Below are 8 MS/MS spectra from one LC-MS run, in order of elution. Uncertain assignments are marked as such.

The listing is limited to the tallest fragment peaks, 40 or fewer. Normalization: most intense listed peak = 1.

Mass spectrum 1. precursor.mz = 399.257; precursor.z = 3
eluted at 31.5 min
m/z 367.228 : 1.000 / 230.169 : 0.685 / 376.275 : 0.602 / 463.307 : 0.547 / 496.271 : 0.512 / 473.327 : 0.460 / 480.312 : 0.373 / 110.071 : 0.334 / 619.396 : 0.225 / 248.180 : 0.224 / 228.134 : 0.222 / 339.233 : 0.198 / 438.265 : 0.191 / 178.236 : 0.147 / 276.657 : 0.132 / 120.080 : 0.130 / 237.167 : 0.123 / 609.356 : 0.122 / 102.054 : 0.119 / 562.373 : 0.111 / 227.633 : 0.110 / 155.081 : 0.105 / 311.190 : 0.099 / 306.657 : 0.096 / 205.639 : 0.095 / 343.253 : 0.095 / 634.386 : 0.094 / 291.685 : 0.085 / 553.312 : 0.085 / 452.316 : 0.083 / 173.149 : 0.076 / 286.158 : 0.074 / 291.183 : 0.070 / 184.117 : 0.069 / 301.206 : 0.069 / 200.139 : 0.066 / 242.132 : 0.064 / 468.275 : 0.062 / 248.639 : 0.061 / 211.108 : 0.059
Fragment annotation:
376.28	y1
463.31	y2
562.37	y3
619.40	y4
367.23	b1
184.12	b1^2+
480.31	b2
634.39	b4
339.23	a1
452.32	a2
155.08	PG internal
110.07	immonium H
230.17	tag ion
Sequence: [+229.1629]-HLPGVSK[+229.1629] (confidence 0.99)

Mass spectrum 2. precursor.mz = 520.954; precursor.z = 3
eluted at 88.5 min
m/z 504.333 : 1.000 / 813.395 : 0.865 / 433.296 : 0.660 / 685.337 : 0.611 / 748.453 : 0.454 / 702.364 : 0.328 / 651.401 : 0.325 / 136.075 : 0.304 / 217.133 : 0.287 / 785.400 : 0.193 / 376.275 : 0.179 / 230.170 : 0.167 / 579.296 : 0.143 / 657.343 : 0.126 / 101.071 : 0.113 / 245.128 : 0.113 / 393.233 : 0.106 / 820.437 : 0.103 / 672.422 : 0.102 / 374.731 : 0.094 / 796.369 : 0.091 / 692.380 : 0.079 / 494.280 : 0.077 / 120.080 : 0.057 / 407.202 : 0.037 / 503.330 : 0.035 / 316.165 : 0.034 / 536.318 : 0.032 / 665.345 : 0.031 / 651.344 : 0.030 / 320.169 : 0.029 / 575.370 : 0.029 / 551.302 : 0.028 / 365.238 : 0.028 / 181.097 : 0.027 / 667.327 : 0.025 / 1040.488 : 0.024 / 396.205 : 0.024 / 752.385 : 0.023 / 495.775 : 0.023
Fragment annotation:
376.28	y1
433.30	y2
504.33	y3
651.40	y4
748.45	y5
374.73	y5^2+
393.23	b1
685.34	b3
813.40	b4
667.33	b3-H2O
796.37	b4-NH3
1040.49	b6-NH3
365.24	a1
494.28	a2
657.34	a3
785.40	a4
217.13	PF-CO internal
245.13	PF internal
316.17	PFA internal
101.07	immonium Q
120.08	immonium F
136.08	immonium Y
230.17	tag ion
Sequence: [+229.1629]-YEYQPFAGK[+229.1629] (confidence 0.99)

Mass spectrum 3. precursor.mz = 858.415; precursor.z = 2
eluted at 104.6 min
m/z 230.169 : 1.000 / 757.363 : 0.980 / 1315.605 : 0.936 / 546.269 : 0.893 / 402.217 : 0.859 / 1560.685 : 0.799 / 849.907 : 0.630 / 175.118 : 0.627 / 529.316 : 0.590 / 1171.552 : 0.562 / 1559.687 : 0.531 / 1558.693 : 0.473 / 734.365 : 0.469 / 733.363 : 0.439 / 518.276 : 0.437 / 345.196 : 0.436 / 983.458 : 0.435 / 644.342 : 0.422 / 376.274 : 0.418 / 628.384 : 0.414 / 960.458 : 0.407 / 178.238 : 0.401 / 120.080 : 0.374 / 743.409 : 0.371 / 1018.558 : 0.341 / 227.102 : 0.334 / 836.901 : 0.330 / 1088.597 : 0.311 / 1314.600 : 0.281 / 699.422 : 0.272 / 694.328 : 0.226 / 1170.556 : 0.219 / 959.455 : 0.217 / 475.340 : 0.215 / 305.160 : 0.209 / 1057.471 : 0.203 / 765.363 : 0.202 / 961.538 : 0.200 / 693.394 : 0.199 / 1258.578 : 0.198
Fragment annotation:
175.12	y1
733.36	y5
959.46	y7
1170.56	y9
1314.60	y11
402.22	b2
546.27	b4
757.36	b6
983.46	b8
305.16	y2-NH3
518.28	a4
120.08	immonium F
230.17	tag ion
Sequence: [+229.1629]-GDGSPNPEYTFFR (confidence 0.90)
Further peaks fit a co-eluting peptide: [+229.1629]-DLAVAGPEMQVK[+229.1629] (2+), giving y1 376.27, y2 475.34, b3 529.32, b4 628.38, b5 699.42, y8 1088.60

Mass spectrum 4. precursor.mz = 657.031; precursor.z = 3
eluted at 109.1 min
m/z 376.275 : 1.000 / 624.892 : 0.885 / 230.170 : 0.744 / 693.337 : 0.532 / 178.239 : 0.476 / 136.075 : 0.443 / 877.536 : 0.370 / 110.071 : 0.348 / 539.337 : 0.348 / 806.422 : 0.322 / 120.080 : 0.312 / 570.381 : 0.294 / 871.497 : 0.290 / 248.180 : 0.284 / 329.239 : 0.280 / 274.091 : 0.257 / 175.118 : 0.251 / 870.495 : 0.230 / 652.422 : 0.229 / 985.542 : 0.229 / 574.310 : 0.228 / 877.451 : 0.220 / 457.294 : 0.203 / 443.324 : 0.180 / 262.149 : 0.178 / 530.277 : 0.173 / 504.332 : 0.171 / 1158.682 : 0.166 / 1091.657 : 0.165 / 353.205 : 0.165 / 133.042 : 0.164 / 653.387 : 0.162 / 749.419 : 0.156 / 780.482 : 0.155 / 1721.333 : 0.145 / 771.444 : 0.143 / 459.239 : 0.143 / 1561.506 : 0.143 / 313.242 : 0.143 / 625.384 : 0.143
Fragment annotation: no ion series assigned
Sequence: no confident match

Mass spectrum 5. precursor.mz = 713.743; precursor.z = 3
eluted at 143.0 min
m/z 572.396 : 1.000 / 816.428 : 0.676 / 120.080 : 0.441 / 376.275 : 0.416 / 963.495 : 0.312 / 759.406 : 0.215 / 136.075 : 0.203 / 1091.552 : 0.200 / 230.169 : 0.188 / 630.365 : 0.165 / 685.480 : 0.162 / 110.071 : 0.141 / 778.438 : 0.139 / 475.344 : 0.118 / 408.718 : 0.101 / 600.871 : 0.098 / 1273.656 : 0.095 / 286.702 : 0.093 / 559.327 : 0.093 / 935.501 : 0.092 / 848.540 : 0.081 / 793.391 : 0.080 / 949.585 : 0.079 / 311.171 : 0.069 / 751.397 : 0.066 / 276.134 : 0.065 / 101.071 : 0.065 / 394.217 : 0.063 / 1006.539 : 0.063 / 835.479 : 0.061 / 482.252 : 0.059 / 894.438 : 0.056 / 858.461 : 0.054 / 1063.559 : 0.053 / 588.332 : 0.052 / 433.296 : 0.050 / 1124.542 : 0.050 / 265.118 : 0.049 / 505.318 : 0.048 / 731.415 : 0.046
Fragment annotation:
376.28	y1
475.34	y2
572.40	y3
286.70	y3^2+
685.48	y4
848.54	y5
949.59	y6
559.33	b3
630.37	b4
759.41	b5
816.43	b6
963.50	b7
1091.55	b8
1273.66	b10-H2O
731.42	a5
935.50	a7
1063.56	a8
265.12	TY internal
276.13	FQ internal
101.07	immonium Q
120.08	immonium F
136.08	immonium Y
230.17	tag ion
Sequence: [+229.1629]-SLEAEGFQVTYLPVK[+229.1629] (confidence 0.99)

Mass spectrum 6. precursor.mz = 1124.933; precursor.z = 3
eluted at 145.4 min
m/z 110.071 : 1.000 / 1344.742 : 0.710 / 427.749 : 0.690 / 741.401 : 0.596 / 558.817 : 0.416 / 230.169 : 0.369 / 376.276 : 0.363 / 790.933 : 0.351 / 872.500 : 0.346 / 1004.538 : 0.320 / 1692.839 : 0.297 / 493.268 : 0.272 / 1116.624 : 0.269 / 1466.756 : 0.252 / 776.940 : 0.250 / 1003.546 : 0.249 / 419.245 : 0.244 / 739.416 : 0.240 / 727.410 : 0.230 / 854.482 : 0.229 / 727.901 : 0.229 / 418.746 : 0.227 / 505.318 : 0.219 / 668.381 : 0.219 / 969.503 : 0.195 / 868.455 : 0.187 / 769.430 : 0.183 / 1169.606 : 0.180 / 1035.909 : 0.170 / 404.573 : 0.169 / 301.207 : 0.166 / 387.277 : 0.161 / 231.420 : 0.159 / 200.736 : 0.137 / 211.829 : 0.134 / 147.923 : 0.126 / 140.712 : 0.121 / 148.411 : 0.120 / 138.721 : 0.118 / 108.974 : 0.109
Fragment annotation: no ion series assigned
Sequence: no confident match

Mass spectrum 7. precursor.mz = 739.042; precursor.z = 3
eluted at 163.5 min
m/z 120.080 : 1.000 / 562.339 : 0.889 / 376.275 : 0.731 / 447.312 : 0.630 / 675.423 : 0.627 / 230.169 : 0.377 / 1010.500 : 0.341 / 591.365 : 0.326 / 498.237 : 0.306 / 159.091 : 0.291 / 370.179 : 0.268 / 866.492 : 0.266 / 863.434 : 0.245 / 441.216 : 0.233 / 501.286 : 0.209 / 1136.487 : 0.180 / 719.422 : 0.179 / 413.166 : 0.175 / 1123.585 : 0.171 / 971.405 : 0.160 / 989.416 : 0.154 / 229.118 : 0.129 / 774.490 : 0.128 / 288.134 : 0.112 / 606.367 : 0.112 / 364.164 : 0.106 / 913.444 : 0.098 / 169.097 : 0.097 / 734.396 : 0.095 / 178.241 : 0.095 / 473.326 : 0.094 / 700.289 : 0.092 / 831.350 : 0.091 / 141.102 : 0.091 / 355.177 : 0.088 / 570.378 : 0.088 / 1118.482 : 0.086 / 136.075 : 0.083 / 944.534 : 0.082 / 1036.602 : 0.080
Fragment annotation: no ion series assigned
Sequence: unassigned

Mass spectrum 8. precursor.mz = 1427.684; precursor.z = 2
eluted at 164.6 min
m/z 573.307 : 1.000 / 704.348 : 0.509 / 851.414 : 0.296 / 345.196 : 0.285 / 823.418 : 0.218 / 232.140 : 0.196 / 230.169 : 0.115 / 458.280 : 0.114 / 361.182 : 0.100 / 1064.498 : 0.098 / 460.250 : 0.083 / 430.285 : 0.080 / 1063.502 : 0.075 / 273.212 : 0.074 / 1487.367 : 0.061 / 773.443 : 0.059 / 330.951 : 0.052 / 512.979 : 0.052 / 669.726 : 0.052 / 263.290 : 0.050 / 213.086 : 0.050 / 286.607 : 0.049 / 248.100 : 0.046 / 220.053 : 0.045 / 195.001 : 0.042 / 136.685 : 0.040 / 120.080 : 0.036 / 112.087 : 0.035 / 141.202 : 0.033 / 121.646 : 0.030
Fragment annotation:
232.14	y2
361.18	y3
460.25	y4
773.44	y7
345.20	b1
458.28	b2
573.31	b3
704.35	b4
851.41	b5
1063.50	b7
430.29	a2
823.42	a5
213.09	PD internal
112.09	immonium R-NH3
120.08	immonium F
230.17	tag ion
1064.50	b7 isotope
Sequence: [+229.1629]-DLDMFPDYSYGWFNTSLIVEGR (confidence 0.90)

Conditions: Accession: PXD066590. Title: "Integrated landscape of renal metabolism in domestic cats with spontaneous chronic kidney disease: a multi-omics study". The biological source of the sample is Felis catus. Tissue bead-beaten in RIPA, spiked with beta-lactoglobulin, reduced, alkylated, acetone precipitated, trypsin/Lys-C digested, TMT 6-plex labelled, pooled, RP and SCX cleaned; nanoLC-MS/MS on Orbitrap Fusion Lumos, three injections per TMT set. Sample details: material: kidney cortex. Peptides were generated by digestion with trypsin. The spectra were recorded on Orbitrap Fusion Lumos.